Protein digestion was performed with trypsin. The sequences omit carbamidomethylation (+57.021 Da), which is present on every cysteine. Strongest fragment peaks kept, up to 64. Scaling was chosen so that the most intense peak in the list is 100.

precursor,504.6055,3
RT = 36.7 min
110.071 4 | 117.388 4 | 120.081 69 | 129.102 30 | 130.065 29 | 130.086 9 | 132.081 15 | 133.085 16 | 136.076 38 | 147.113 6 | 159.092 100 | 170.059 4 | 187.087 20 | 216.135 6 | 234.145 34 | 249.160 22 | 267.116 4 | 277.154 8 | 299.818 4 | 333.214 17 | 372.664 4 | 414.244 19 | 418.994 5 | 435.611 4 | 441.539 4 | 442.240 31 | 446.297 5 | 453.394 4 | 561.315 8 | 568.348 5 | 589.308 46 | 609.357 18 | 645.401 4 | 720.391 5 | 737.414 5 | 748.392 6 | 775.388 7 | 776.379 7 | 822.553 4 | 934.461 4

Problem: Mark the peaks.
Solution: 120.081 [imm F]; 129.102 [y1-18]; 130.086 [y1-17]; 136.076 [imm Y]; 147.113 [y1]; 159.092 [imm W]; 216.135 [y2-18]; 234.145 [y2]; 249.160 [int(YL-28)]; 277.154 [int(YL)]; 333.214 [y3]; 414.244 [a4]; 442.240 [b4]; 446.297 [y4]; 561.315 [a5]; 589.308 [b5]; 609.357 [y5]; 720.391 [y6-17]; 737.414 [y6]; 775.388 [b6]; 776.379 [b6 isotope]

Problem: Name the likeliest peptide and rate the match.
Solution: DRAVFWQYLVSK, probability 0.99

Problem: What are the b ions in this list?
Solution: b4, b5 and b6.

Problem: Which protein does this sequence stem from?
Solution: Lytic murein transglycosylase (BB432_02985, A0AAX0RI52, Helicobacter pylori), residues 274 to 285 (other genes whose proteins hold it: 9).

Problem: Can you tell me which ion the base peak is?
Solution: Identity of m/z 159.092: imm W - the immonium ion of tryptophan.